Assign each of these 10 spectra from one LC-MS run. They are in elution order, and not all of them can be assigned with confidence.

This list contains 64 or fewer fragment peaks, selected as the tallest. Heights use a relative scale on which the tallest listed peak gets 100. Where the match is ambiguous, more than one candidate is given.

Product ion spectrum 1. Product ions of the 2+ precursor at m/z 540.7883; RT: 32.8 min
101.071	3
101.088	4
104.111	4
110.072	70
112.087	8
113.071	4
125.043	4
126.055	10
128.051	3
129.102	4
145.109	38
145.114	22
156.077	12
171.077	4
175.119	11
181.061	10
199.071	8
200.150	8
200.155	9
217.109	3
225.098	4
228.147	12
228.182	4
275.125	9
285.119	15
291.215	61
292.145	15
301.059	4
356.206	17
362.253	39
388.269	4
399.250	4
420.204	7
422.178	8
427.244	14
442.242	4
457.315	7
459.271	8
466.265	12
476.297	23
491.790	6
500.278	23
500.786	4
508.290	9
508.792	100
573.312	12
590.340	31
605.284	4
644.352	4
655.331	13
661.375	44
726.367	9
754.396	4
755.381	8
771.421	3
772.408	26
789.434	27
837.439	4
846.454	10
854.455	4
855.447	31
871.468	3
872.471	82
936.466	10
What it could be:
* [iTRAQ4plex]-M[Oxidation]QANNAK[iTRAQ4plex] (prob. 99%)
Modifications: an iTRAQ 4-plex tag on the N-terminus, oxidation on M1 and an iTRAQ 4-plex tag on K7; Monoisotopic mass: 1079.5637 Da; Backbone bonds with an ion: 6 of 6
Ions assigned:
101.071	3	Imm-Q
101.088	4	unknown
104.111	4	unknown
110.072	70	unknown
112.087	8	unknown
113.071	4	unknown
125.043	4	unknown
126.055	10	unknown
128.051	3	unknown
129.102	4	unknown
145.109	38	whole tag
145.114	22	unknown
156.077	12	unknown
171.077	4	unknown
175.119	11	unknown
181.061	10	unknown
199.071	8	unknown
200.150	8	unknown
200.155	9	unknown
217.109	3	unknown
225.098	4	unknown
228.147	12	unknown
228.182	4	unknown
275.125	9	unknown
285.119	15	unknown
291.215	61	y1
292.145	15	b1
301.059	4	unknown
356.206	17	b2-CH4SO
362.253	39	y2
388.269	4	unknown
399.250	4	unknown
420.204	7	b2
422.178	8	unknown
427.244	14	b3-CH4SO
442.242	4	unknown
457.315	7	unknown
459.271	8	y3-NH3
466.265	12	unknown
476.297	23	y3
491.790	6	unknown
500.278	23	unknown
500.786	4	unknown
508.290	9	unknown
508.792	100	prec-CH4SO²⁺
573.312	12	y4-NH3
590.340	31	y4
605.284	4	b4
644.352	4	y5-NH3
655.331	13	b5-CH4SO
661.375	44	y5
726.367	9	b6-CH4SO
754.396	4	unknown
755.381	8	unknown
771.421	3	unknown
772.408	26	y6-NH3
789.434	27	y6
837.439	4	unknown
846.454	10	unknown
854.455	4	unknown
855.447	31	unknown
871.468	3	unknown
872.471	82	unknown
936.466	10	unknown

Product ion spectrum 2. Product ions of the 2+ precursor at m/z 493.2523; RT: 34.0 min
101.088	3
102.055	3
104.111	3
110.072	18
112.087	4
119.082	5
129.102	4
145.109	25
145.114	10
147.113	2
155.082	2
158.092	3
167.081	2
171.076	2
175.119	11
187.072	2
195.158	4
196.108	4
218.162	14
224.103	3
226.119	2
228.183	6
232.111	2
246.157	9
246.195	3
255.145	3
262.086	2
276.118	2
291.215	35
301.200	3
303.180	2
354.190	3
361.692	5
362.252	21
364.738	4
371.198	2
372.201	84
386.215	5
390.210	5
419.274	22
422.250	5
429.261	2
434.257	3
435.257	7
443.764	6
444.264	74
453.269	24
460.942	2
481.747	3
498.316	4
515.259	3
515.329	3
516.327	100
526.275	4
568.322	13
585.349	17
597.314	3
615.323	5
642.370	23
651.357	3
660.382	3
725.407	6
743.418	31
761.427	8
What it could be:
* [iTRAQ4plex]-TGS[Phospho]PGAK[iTRAQ4plex] (prob. 99%)
Modifications: an iTRAQ 4-plex tag on the N-terminus, phosphorylation on S3 and an iTRAQ 4-plex tag on K7; Monoisotopic mass: 984.4885 Da; Backbone bonds with an ion: 6 of 6
Ions assigned:
101.088	3	unknown
102.055	3	unknown
104.111	3	unknown
110.072	18	unknown
112.087	4	unknown
119.082	5	unknown
129.102	4	unknown
145.109	25	whole tag
145.114	10	unknown
147.113	2	unknown
155.082	2	PG internal
158.092	3	unknown
167.081	2	unknown
171.076	2	unknown
175.119	11	unknown
187.072	2	unknown
195.158	4	unknown
196.108	4	unknown
218.162	14	a1
224.103	3	unknown
226.119	2	PGA internal
228.183	6	unknown
232.111	2	unknown
246.157	9	b1
246.195	3	unknown
255.145	3	unknown
262.086	2	unknown
276.118	2	unknown
291.215	35	y1
301.200	3	unknown
303.180	2	b2
354.190	3	unknown
361.692	5	unknown
362.252	21	y2
364.738	4	unknown
371.198	2	unknown
372.201	84	b3-H3PO4
386.215	5	unknown
390.210	5	unknown
419.274	22	y3
422.250	5	unknown
429.261	2	unknown
434.257	3	unknown
435.257	7	unknown
443.764	6	unknown
444.264	74	prec-H3PO4²⁺
453.269	24	unknown
460.942	2	unknown
481.747	3	unknown
498.316	4	y4-H2O
515.259	3	unknown
515.329	3	unknown
516.327	100	y4
526.275	4	b5-H3PO4
568.322	13	unknown
585.349	17	y5-H3PO4
597.314	3	b6-H3PO4
615.323	5	unknown
642.370	23	y6-H3PO4
651.357	3	unknown
660.382	3	unknown
725.407	6	unknown
743.418	31	unknown
761.427	8	unknown

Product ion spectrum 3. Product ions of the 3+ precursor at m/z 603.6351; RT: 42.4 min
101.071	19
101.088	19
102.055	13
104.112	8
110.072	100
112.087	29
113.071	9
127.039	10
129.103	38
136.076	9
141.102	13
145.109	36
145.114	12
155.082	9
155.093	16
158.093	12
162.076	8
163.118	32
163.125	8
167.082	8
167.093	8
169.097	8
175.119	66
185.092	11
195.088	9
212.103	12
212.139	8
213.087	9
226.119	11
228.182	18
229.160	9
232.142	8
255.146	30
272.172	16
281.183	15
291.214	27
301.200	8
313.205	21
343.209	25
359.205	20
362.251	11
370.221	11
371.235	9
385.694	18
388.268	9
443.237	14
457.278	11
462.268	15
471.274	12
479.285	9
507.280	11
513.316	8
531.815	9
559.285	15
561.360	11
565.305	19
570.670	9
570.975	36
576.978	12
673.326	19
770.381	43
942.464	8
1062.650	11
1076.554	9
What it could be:
* [iTRAQ4plex]-RRVS[Phospho]GSATPNSEAPR (prob. 80%)
* [iTRAQ4plex]-RRVSGS[Phospho]ATPNSEAPR (prob. 10%)
* [iTRAQ4plex]-RRVSGSAT[Phospho]PNSEAPR (prob. 10%)
Ions assigned (top candidate):
101.071	19	unknown
101.088	19	unknown
102.055	13	Imm-E
104.112	8	unknown
110.072	100	unknown
112.087	29	Imm-R-NH3
113.071	9	unknown
127.039	10	unknown
129.103	38	unknown
136.076	9	unknown
141.102	13	unknown
145.109	36	whole tag
145.114	12	unknown
155.082	9	unknown
155.093	16	unknown
158.093	12	y1-NH3
162.076	8	unknown
163.118	32	unknown
163.125	8	unknown
167.082	8	unknown
167.093	8	unknown
169.097	8	unknown
175.119	66	y1
185.092	11	unknown
195.088	9	unknown
212.103	12	unknown
212.139	8	unknown
213.087	9	unknown
226.119	11	unknown
228.182	18	unknown
229.160	9	b2²⁺
232.142	8	unknown
255.146	30	y2-NH3
272.172	16	y2
281.183	15	unknown
291.214	27	unknown
301.200	8	unknown
313.205	21	b4-H3PO4²⁺
343.209	25	y3
359.205	20	unknown
362.251	11	unknown
370.221	11	unknown
371.235	9	unknown
385.694	18	y7²⁺
388.268	9	unknown
443.237	14	unknown
457.278	11	unknown
462.268	15	unknown
471.274	12	b8-H3PO4²⁺
479.285	9	unknown
507.280	11	unknown
513.316	8	unknown
531.815	9	unknown
559.285	15	y5
561.360	11	unknown
565.305	19	unknown
570.670	9	unknown
570.975	36	prec-H3PO4³⁺
576.978	12	unknown
673.326	19	y6
770.381	43	y7
942.464	8	y9
1062.650	11	unknown
1076.554	9	unknown

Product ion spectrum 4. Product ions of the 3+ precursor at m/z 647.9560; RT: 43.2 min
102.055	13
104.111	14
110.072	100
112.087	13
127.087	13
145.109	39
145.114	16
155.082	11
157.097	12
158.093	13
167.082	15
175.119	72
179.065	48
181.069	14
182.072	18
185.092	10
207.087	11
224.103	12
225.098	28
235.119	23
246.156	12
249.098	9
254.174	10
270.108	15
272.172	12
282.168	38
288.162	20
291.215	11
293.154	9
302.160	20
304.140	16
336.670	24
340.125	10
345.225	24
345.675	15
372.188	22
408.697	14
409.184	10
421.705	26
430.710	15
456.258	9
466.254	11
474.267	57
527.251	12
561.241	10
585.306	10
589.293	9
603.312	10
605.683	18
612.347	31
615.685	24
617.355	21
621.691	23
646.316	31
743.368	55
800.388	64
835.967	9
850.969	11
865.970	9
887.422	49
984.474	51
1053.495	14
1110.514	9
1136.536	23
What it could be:
* [iTRAQ4plex]-HPSHSTS[Phospho]PSGPGDEVAR (prob. 95%)
Modifications: an iTRAQ 4-plex tag on the N-terminus and phosphorylation on S7; Monoisotopic mass: 1940.8500 Da; Backbone bonds with an ion: 14 of 16
Ions assigned:
102.055	13	Imm-E
104.111	14	unknown
110.072	100	Imm-H
112.087	13	Imm-R-NH3
127.087	13	GP-CO internal
145.109	39	whole tag
145.114	16	unknown
155.082	11	GP internal
157.097	12	PS-CO internal
158.093	13	y1-NH3
167.082	15	PS-H2O internal
175.119	72	y1
179.065	48	unknown
181.069	14	unknown
182.072	18	unknown
185.092	10	PS internal
207.087	11	SH-H2O internal
224.103	12	unknown
225.098	28	SH internal
235.119	23	unknown
246.156	12	y2
249.098	9	unknown
254.174	10	a1
270.108	15	PGD internal
272.172	12	unknown
282.168	38	b1
288.162	20	unknown
291.215	11	unknown
293.154	9	b4-H2O²⁺
302.160	20	b4²⁺
304.140	16	unknown
336.670	24	b5-H2O²⁺
340.125	10	unknown
345.225	24	y3
345.675	15	b5²⁺
372.188	22	y7²⁺
408.697	14	unknown
409.184	10	PSHS internal
421.705	26	unknown
430.710	15	b7-H3PO4²⁺
456.258	9	y4-H2O
466.254	11	b3
474.267	57	y4
527.251	12	y11-H3PO4²⁺
561.241	10	unknown
585.306	10	b4-H2O
589.293	9	y5
603.312	10	b4
605.683	18	unknown
612.347	31	unknown
615.685	24	unknown
617.355	21	unknown
621.691	23	unknown
646.316	31	y6
743.368	55	y7
800.388	64	y8
835.967	9	unknown
850.969	11	unknown
865.970	9	unknown
887.422	49	y9
984.474	51	y10
1053.495	14	y11-H3PO4
1110.514	9	unknown
1136.536	23	unknown

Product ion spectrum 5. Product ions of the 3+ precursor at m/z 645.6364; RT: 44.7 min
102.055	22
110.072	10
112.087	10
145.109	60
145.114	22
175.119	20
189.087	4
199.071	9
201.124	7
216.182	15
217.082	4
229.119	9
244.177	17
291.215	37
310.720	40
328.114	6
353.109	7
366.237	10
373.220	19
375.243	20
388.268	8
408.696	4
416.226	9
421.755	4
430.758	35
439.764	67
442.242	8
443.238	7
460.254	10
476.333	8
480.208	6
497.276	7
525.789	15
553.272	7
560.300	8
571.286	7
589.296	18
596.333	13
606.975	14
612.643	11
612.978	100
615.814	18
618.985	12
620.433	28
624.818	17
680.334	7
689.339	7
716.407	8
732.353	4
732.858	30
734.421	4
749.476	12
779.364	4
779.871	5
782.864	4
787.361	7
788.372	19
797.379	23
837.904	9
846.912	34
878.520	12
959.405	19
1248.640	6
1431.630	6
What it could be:
* [iTRAQ4plex]-VESEES[Phospho]GDEEGK[iTRAQ4plex]K[iTRAQ4plex] (prob. 99%)
Modifications: an iTRAQ 4-plex tag on the N-terminus, phosphorylation on S6, an iTRAQ 4-plex tag on K12 and an iTRAQ 4-plex tag on K13; Monoisotopic mass: 1933.8883 Da; Backbone bonds with an ion: 10 of 12
Ions assigned:
102.055	22	Imm-E
110.072	10	unknown
112.087	10	unknown
145.109	60	whole tag
145.114	22	unknown
175.119	20	unknown
189.087	4	ES-CO internal
199.071	9	ES-H2O internal
201.124	7	unknown
216.182	15	a1
217.082	4	ES internal
229.119	9	unknown
244.177	17	b1
291.215	37	y1
310.720	40	y3²⁺
328.114	6	unknown
353.109	7	unknown
366.237	10	y4-H2O²⁺
373.220	19	b2
375.243	20	y4²⁺
388.268	8	unknown
408.696	4	unknown
416.226	9	unknown
421.755	4	unknown
430.758	35	y5-H2O²⁺
439.764	67	y5²⁺
442.242	8	b3-H2O
443.238	7	unknown
460.254	10	b3
476.333	8	unknown
480.208	6	unknown
497.276	7	y6²⁺
525.789	15	y7²⁺
553.272	7	unknown
560.300	8	y8-H3PO4²⁺
571.286	7	b4-H2O
589.296	18	b4
596.333	13	unknown
606.975	14	unknown
612.643	11	unknown
612.978	100	prec-H3PO4³⁺
615.814	18	unknown
618.985	12	unknown
620.433	28	y3
624.818	17	y9-H3PO4²⁺
680.334	7	unknown
689.339	7	y10-H3PO4²⁺
716.407	8	unknown
732.353	4	unknown
732.858	30	y11-H3PO4²⁺
734.421	4	unknown
749.476	12	y4
779.364	4	unknown
779.871	5	unknown
782.864	4	unknown
787.361	7	b6-H3PO4
788.372	19	unknown
797.379	23	y12-H3PO4²⁺
837.904	9	unknown
846.912	34	unknown
878.520	12	y5
959.405	19	b8-H3PO4
1248.640	6	y9-H3PO4
1431.630	6	unknown

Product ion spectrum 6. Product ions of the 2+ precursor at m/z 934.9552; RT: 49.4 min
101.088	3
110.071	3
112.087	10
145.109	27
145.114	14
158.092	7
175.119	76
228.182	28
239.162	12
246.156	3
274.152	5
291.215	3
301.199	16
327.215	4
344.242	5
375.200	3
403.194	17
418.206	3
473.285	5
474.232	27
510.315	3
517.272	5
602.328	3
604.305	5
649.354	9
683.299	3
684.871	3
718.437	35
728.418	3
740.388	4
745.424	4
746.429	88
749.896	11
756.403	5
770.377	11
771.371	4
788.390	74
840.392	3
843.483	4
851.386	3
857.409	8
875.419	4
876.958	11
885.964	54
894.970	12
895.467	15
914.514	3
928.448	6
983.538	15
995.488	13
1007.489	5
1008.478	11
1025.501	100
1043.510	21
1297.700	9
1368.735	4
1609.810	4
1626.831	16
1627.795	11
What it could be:
* [iTRAQ4plex]-EEAK[iTRAQ4plex]PAS[Phospho]PSSVQDR (prob. 99%)
Modifications: an iTRAQ 4-plex tag on the N-terminus, an iTRAQ 4-plex tag on K4 and phosphorylation on S7; Monoisotopic mass: 1867.8921 Da; Backbone bonds with an ion: 11 of 13
Ions assigned:
101.088	3	unknown
110.071	3	unknown
112.087	10	Imm-R-NH3
145.109	27	whole tag
145.114	14	unknown
158.092	7	y1-NH3
175.119	76	y1
228.182	28	unknown
239.162	12	unknown
246.156	3	a1
274.152	5	b1
291.215	3	unknown
301.199	16	unknown
327.215	4	unknown
344.242	5	AK[iTRAQ4plex] internal
375.200	3	a2
403.194	17	b2
418.206	3	y3
473.285	5	EAK[iTRAQ4plex] internal
474.232	27	b3
510.315	3	unknown
517.272	5	y4
602.328	3	unknown
604.305	5	y5
649.354	9	y11-H3PO4²⁺
683.299	3	unknown
684.871	3	y12-H3PO4²⁺
718.437	35	a4
728.418	3	b4-H2O
740.388	4	unknown
745.424	4	unknown
746.429	88	b4
749.896	11	unknown
756.403	5	unknown
770.377	11	y7-H2O
771.371	4	y7-NH3
788.390	74	y7
840.392	3	unknown
843.483	4	b5
851.386	3	unknown
857.409	8	y8-H3PO4
875.419	4	unknown
876.958	11	unknown
885.964	54	prec-H3PO4²⁺
894.970	12	unknown
895.467	15	unknown
914.514	3	b6
928.448	6	y9-H3PO4
983.538	15	b7-H3PO4
995.488	13	unknown
1007.489	5	unknown
1008.478	11	unknown
1025.501	100	y10-H3PO4
1043.510	21	unknown
1297.700	9	y11-H3PO4
1368.735	4	y12-H3PO4
1609.810	4	unknown
1626.831	16	unknown
1627.795	11	unknown

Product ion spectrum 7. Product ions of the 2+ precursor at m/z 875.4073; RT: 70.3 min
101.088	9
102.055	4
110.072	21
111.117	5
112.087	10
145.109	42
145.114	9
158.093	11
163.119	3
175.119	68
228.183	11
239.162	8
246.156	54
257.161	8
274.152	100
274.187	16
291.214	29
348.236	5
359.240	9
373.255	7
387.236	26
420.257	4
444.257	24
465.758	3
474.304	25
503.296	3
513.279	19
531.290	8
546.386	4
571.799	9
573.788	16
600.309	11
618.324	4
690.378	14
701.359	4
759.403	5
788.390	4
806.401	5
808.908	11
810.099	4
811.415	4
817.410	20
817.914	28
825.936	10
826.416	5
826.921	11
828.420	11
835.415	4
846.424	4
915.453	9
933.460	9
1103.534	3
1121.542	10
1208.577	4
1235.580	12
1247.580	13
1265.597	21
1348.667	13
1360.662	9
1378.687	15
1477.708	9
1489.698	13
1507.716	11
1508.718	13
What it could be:
* [iTRAQ4plex]-EIGSSTSSS[Phospho]SETVVR (prob. 90%)
* [iTRAQ4plex]-EIGSSTSS[Phospho]SSETVVR (prob. 5%)
Modifications: an iTRAQ 4-plex tag on the N-terminus and phosphorylation on S9; Monoisotopic mass: 1748.7951 Da; Backbone bonds with an ion: 11 of 14
Ions assigned (top candidate):
101.088	9	unknown
102.055	4	Imm-E
110.072	21	unknown
111.117	5	unknown
112.087	10	Imm-R-NH3
145.109	42	whole tag
145.114	9	unknown
158.093	11	y1-NH3
163.119	3	unknown
175.119	68	y1
228.183	11	unknown
239.162	8	unknown
246.156	54	a1
257.161	8	y2-NH3
274.152	100	b1
274.187	16	y2
291.214	29	unknown
348.236	5	unknown
359.240	9	a2
373.255	7	y3
387.236	26	b2
420.257	4	unknown
444.257	24	b3
465.758	3	unknown
474.304	25	y4
503.296	3	a4
513.279	19	b4-H2O
531.290	8	b4
546.386	4	unknown
571.799	9	unknown
573.788	16	unknown
600.309	11	b5-H2O
618.324	4	b5
690.378	14	y6
701.359	4	b6-H2O
759.403	5	y7-H3PO4
788.390	4	b7-H2O
806.401	5	b7
808.908	11	unknown
810.099	4	unknown
811.415	4	unknown
817.410	20	unknown
817.914	28	unknown
825.936	10	unknown
826.416	5	prec-H3PO4²⁺
826.921	11	unknown
828.420	11	unknown
835.415	4	unknown
846.424	4	y8-H3PO4
915.453	9	unknown
933.460	9	y9-H3PO4
1103.534	3	unknown
1121.542	10	y11-H3PO4
1208.577	4	y12-H3PO4
1235.580	12	unknown
1247.580	13	unknown
1265.597	21	y13-H3PO4
1348.667	13	unknown
1360.662	9	unknown
1378.687	15	y14-H3PO4
1477.708	9	b14-H3PO4
1489.698	13	unknown
1507.716	11	unknown
1508.718	13	unknown

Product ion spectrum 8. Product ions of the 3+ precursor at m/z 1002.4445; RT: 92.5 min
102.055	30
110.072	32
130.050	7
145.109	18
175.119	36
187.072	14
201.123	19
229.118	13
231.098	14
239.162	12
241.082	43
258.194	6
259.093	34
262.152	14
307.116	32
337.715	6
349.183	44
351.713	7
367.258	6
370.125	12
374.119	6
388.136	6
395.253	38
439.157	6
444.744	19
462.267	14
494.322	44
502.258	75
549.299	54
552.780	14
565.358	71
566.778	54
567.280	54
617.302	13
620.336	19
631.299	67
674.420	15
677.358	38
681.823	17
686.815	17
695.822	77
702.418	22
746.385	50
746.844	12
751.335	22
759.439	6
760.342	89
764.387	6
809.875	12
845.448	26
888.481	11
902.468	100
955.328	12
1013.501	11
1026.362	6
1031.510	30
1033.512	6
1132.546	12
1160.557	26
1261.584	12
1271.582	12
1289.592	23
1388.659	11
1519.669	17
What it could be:
* [iTRAQ4plex]-LHVAHGEDEEEEVEEEGVS[Phospho]GASLSSR (prob. 99%)
Modifications: an iTRAQ 4-plex tag on the N-terminus and phosphorylation on S19; Monoisotopic mass: 3004.3057 Da; Backbone bonds with an ion: 20 of 25
Ions assigned:
102.055	30	Imm-E
110.072	32	Imm-H
130.050	7	unknown
145.109	18	whole tag
175.119	36	y1
187.072	14	GE internal
201.123	19	SL internal
229.118	13	EV internal
231.098	14	EE-CO internal
239.162	12	unknown
241.082	43	EE-H2O internal
258.194	6	b1
259.093	34	EE internal
262.152	14	y2
307.116	32	unknown
337.715	6	unknown
349.183	44	y3
351.713	7	b5²⁺
367.258	6	a2
370.125	12	EEE-H2O internal
374.119	6	EDE internal
388.136	6	EEE internal
395.253	38	b2
439.157	6	HGED internal
444.744	19	b7²⁺
462.267	14	y4
494.322	44	b3
502.258	75	b8²⁺
549.299	54	y5
552.780	14	unknown
565.358	71	b4
566.778	54	b9²⁺
567.280	54	b9²⁺ isotope
617.302	13	unknown
620.336	19	y6
631.299	67	b10²⁺
674.420	15	a5
677.358	38	y7
681.823	17	unknown
686.815	17	b11-H2O²⁺
695.822	77	b11²⁺
702.418	22	b5
746.385	50	y8-H3PO4
746.844	12	unknown
751.335	22	b12-H2O²⁺
759.439	6	b6
760.342	89	b12²⁺
764.387	6	unknown
809.875	12	b13²⁺
845.448	26	y9-H3PO4
888.481	11	b7
902.468	100	y10-H3PO4
955.328	12	unknown
1013.501	11	unknown
1026.362	6	unknown
1031.510	30	y11-H3PO4
1033.512	6	unknown
1132.546	12	b9
1160.557	26	y12-H3PO4
1261.584	12	b10
1271.582	12	unknown
1289.592	23	y13-H3PO4
1388.659	11	y14-H3PO4
1519.669	17	b12

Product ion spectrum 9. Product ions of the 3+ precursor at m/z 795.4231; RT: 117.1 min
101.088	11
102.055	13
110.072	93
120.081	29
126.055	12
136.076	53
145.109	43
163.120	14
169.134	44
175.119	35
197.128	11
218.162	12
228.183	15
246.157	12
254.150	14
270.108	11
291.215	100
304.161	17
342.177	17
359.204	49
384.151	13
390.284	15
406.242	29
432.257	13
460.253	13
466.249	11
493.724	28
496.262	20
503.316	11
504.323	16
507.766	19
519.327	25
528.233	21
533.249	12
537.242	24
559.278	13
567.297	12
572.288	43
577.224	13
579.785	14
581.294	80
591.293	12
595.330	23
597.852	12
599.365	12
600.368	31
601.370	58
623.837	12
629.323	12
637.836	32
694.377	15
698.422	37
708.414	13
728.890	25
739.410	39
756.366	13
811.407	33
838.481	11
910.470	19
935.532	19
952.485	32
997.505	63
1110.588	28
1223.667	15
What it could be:
* [iTRAQ4plex]-TGY[Phospho]IK[iTRAQ4plex]TELISVSEVHPSR (prob. 98%)
Modifications: an iTRAQ 4-plex tag on the N-terminus, phosphorylation on Y3 and an iTRAQ 4-plex tag on K5; Monoisotopic mass: 2383.2392 Da; Backbone bonds with an ion: 11 of 17
Ions assigned:
101.088	11	unknown
102.055	13	Imm-E
110.072	93	Imm-H
120.081	29	unknown
126.055	12	unknown
136.076	53	Imm-Y
145.109	43	whole tag
163.120	14	unknown
169.134	44	unknown
175.119	35	y1
197.128	11	unknown
218.162	12	a1
228.183	15	unknown
246.157	12	b1
254.150	14	unknown
270.108	11	unknown
291.215	100	unknown
304.161	17	unknown
342.177	17	y3-NH3
359.204	49	y3
384.151	13	unknown
390.284	15	unknown
406.242	29	unknown
432.257	13	unknown
460.253	13	unknown
466.249	11	b5²⁺
493.724	28	unknown
496.262	20	y4
503.316	11	unknown
504.323	16	unknown
507.766	19	b6-H2O²⁺
519.327	25	unknown
528.233	21	unknown
533.249	12	unknown
537.242	24	unknown
559.278	13	unknown
567.297	12	unknown
572.288	43	b7-H2O²⁺
577.224	13	unknown
579.785	14	unknown
581.294	80	b7²⁺
591.293	12	unknown
595.330	23	y5
597.852	12	unknown
599.365	12	unknown
600.368	31	unknown
601.370	58	unknown
623.837	12	unknown
629.323	12	b8-NH3²⁺
637.836	32	b8²⁺
694.377	15	b9²⁺
698.422	37	unknown
708.414	13	unknown
728.890	25	b10-H2O²⁺
739.410	39	unknown
756.366	13	unknown
811.407	33	y7
838.481	11	unknown
910.470	19	y8
935.532	19	unknown
952.485	32	unknown
997.505	63	y9
1110.588	28	y10
1223.667	15	y11

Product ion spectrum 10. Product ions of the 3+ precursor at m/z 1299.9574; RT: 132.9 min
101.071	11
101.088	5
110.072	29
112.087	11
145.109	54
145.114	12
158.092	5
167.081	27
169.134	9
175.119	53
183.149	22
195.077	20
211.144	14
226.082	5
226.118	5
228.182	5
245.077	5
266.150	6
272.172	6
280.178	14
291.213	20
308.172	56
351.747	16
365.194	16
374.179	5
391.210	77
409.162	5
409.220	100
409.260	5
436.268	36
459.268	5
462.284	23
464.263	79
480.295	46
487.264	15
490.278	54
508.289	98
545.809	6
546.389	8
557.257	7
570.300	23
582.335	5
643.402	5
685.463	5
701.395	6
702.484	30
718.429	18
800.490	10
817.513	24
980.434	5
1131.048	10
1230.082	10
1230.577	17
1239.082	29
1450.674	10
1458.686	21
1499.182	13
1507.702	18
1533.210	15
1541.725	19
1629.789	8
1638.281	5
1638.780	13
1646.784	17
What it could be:
* [iTRAQ4plex]-YTVPLPS[Phospho]PVQDSENLSGESGSFYEGTDDK[iTRAQ4plex]VRR (prob. 90%)
Modifications: an iTRAQ 4-plex tag on the N-terminus, phosphorylation on S7 and an iTRAQ 4-plex tag on K29; Monoisotopic mass: 3896.8349 Da; Backbone bonds with an ion: 11 of 31
Ions assigned:
101.071	11	Imm-Q
101.088	5	unknown
110.072	29	unknown
112.087	11	Imm-R-NH3
145.109	54	whole tag
145.114	12	unknown
158.092	5	y1-NH3
167.081	27	unknown
169.134	9	unknown
175.119	53	y1
183.149	22	PL-CO internal
195.077	20	unknown
211.144	14	PL internal
226.082	5	unknown
226.118	5	unknown
228.182	5	unknown
245.077	5	unknown
266.150	6	unknown
272.172	6	unknown
280.178	14	a1
291.213	20	unknown
308.172	56	b1
351.747	16	y4²⁺
365.194	16	unknown
374.179	5	unknown
391.210	77	b2-H2O
409.162	5	unknown
409.220	100	b2
409.260	5	y5²⁺
436.268	36	unknown
459.268	5	unknown
462.284	23	unknown
464.263	79	unknown
480.295	46	a3
487.264	15	unknown
490.278	54	b3-H2O
508.289	98	b3
545.809	6	y8²⁺
546.389	8	unknown
557.257	7	unknown
570.300	23	unknown
582.335	5	unknown
643.402	5	DK[iTRAQ4plex]VR internal
685.463	5	y4-NH3
701.395	6	unknown
702.484	30	y4
718.429	18	b5
800.490	10	y5-NH3
817.513	24	y5
980.434	5	unknown
1131.048	10	y19²⁺
1230.082	10	y21-H2O²⁺
1230.577	17	y21-NH3²⁺
1239.082	29	y21²⁺
1450.674	10	unknown
1458.686	21	y25²⁺
1499.182	13	unknown
1507.702	18	unknown
1533.210	15	unknown
1541.725	19	y27-H3PO4²⁺
1629.789	8	unknown
1638.281	5	unknown
1638.780	13	unknown
1646.784	17	y29-H3PO4²⁺

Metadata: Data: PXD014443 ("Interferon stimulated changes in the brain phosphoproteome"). This one is from Mus musculus. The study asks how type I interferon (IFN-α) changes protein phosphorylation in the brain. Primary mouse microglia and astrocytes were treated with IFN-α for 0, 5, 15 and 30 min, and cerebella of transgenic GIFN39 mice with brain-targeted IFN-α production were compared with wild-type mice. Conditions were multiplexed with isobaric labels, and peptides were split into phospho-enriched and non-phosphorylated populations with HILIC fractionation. Conditions of this sample: material: primary astrocytes; extract: singly phosphorylated peptides; fraction: 2. Proteins were subjected to digestion with trypsin. Acquisition instrument: Q Exactive.